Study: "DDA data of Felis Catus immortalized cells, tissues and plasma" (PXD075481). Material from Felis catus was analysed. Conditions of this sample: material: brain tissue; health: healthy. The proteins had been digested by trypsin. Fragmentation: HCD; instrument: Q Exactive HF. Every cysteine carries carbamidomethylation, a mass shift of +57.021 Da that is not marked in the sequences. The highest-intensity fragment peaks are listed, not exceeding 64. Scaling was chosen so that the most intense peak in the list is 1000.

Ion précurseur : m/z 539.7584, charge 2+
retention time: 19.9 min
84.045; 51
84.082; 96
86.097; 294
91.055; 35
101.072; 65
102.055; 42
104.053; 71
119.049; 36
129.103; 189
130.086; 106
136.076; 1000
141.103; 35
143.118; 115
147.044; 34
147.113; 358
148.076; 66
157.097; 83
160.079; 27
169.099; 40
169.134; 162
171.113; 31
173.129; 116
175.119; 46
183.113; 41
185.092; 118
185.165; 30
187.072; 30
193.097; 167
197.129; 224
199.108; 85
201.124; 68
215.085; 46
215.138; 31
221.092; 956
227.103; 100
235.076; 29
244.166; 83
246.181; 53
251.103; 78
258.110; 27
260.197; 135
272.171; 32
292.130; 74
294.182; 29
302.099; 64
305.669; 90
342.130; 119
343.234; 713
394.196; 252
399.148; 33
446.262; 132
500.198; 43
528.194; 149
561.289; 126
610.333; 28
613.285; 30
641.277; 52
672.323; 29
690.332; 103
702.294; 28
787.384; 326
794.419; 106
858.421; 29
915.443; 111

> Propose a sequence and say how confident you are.
YGAPEDGELK
Confidence: secure, 99%

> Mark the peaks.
{"136.076": "imm Y", "221.092": "b2", "147.113": "y1", "787.384": "y7", "86.097": "imm L/I", "394.196": "y7²⁺", "129.103": "y1-H2O", "193.097": "a2", "528.194": "internal PEDGE", "260.197": "y2", "446.262": "y4", "561.289": "y5", "342.130": "internal PED", "915.443": "y9", "130.086": "y1-NH3", "690.332": "y6", "227.103": "internal PE", "84.082": "imm K-NH3", "199.108": "internal PE-CO", "292.130": "b3", "302.099": "internal EDG", "641.277": "internal PEDGEL", "84.045": "imm E-H2O", "102.055": "imm E", "169.099": "internal AP", "141.103": "internal AP-CO", "187.072": "internal GE", "672.323": "y6-H2O", "858.421": "y8"}

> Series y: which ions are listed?
y1, y2, y4, y5, y6, y7, y8 and y9.

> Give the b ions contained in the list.
b2 and b3.